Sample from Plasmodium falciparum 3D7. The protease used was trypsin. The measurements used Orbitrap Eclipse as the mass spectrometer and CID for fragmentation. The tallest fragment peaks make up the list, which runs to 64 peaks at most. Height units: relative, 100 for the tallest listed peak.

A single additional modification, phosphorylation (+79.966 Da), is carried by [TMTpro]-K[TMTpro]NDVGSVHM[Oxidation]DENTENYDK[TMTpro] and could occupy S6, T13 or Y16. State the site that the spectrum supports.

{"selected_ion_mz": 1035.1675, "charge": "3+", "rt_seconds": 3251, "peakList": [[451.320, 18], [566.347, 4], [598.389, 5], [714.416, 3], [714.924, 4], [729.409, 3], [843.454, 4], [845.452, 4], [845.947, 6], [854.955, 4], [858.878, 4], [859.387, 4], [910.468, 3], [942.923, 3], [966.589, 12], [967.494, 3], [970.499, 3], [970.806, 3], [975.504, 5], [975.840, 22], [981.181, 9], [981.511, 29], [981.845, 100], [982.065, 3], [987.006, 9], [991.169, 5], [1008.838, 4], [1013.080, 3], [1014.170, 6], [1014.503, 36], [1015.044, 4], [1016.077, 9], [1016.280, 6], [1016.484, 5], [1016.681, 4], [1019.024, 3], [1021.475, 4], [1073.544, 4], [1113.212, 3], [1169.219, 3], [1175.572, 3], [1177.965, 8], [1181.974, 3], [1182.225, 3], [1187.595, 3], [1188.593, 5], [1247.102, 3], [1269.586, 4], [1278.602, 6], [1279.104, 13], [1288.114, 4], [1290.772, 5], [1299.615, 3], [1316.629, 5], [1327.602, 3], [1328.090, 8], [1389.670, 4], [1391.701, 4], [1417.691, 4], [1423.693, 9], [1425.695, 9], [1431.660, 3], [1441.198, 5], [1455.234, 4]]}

The site of modification is S6; the peptide is [TMTpro]-K[TMTpro]NDVGS[Phospho]VHM[Oxidation]DENTENYDK[TMTpro]. Ion evidence (y6 at 1073.544, y7 at 1187.595 and y8 at 1316.629) fits S6, not T13. Supporting ion data: y4 at 843.454, y6 at 1073.544 and y8 at 1316.629. Fit: S6, not Y16.

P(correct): 99%
Assignments:
y1 +K[TMTpro]	451.320
y2 +D	566.347
y3 +Y	729.409
y4 +N	843.454
y6 +TE	1073.544
y7 +N	1187.595
y8 +E	1316.629
y9 +D	1431.660
b3 +[TMTpro]-K[TMTpro]ND	966.589
b16 2+	1269.586
y8-NH3	1299.615
b7-H3PO4	1290.772
b8-H3PO4 2+	714.416
b10-H3PO4 2+	845.452
b8-H3PO4 2+ M+1	714.924
b10-H3PO4 2+ M+1	845.947